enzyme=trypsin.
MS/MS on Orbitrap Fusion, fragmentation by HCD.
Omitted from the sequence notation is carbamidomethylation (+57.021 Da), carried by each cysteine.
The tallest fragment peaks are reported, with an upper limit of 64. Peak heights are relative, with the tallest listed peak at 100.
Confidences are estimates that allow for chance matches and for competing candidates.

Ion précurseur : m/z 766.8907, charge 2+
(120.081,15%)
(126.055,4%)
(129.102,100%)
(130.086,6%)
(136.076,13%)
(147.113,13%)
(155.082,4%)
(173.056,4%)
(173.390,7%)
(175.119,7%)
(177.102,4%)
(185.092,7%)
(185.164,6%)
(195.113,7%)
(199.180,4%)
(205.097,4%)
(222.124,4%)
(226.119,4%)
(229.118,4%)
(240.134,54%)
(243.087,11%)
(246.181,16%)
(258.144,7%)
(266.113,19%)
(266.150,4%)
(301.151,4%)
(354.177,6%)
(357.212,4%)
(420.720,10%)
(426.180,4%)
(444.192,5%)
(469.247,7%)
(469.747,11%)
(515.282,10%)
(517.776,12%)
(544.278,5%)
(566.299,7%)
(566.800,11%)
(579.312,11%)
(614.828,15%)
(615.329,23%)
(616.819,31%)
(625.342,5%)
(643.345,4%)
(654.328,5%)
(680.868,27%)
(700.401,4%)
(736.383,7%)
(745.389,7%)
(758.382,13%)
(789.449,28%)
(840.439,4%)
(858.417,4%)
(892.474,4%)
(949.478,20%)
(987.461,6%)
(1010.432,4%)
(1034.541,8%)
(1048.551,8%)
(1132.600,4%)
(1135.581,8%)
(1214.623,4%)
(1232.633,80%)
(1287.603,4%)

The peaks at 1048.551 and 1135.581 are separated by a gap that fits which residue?
The step is 87.030; serine (S) has residue mass 87.032 and matches it.

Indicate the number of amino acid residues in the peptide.
Length: 13 residues.

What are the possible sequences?
[Carbamyl]-EKPSVCPLGFEVK (0.85)

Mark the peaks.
{"147.113": "y1", "246.181": "y2", "579.312": "y5", "789.449": "y7", "949.478": "y8", "1048.551": "y9", "1135.581": "y10", "1232.633": "y11", "616.819": "y11²⁺", "680.868": "y12²⁺", "173.056": "b1", "301.151": "b2", "1287.603": "b11", "129.102": "y1-H2O", "130.086": "y1-NH3", "357.212": "y3-H2O", "1214.623": "y11-H2O", "758.382": "parent-NH3²⁺", "444.192": "internal-PSVC", "544.278": "internal-PLGFE", "643.345": "internal-PLGFEV", "654.328": "internal-PSVCPL", "120.081": "imm F"}

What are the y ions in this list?
y1, y2, y5, y7, y8, y9, y10, y11 and y12.

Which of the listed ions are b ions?
b1, b2 and b11.